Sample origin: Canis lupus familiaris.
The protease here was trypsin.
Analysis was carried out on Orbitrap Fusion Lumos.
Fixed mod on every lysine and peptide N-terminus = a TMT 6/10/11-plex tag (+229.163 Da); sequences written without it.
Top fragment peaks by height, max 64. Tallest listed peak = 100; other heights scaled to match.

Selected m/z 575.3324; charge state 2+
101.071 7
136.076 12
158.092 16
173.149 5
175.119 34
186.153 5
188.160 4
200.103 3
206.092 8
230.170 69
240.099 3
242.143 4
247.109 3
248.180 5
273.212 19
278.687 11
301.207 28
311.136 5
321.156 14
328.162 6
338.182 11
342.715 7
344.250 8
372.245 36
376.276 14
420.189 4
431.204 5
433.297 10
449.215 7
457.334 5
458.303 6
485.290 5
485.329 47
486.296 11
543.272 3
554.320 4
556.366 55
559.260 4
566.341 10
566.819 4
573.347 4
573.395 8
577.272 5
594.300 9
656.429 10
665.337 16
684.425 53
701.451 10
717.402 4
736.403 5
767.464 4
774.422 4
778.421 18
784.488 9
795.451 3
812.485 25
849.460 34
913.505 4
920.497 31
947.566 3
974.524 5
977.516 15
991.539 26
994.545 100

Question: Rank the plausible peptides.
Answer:
- AALAQQYR: secure, 99%

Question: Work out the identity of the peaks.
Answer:
imm. Q: 101.071
imm. Y: 136.076
y1-NH3: 158.092
y1: 175.119
internal AQ: 200.103
intact tag: 230.170
a1: 273.212
b1: 301.207
y2-NH3: 321.156
internal AQQ: 328.162
y2: 338.182
a2: 344.250
b2: 372.245
internal QQY: 420.189
y3-NH3: 449.215
a3: 457.334
b3: 485.329
b4: 556.366
precursor-NH3^2: 566.819
y4-NH3: 577.272
y4: 594.300
a5: 656.429
y5: 665.337
b5: 684.425
y6: 778.421
a6: 784.488
b6-NH3: 795.451
b6: 812.485
y7: 849.460

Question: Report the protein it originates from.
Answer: Epiplakin (A0A8P0P639), residues 536 to 543; number of other genes with the same peptide: 2.

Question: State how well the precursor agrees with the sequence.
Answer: Expected m/z 575.3325; deviation -0.2 ppm.

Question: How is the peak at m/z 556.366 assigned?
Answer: m/z: 556.366 | Ion: b4 | Description: the first 4 residues (AALA), charge 1+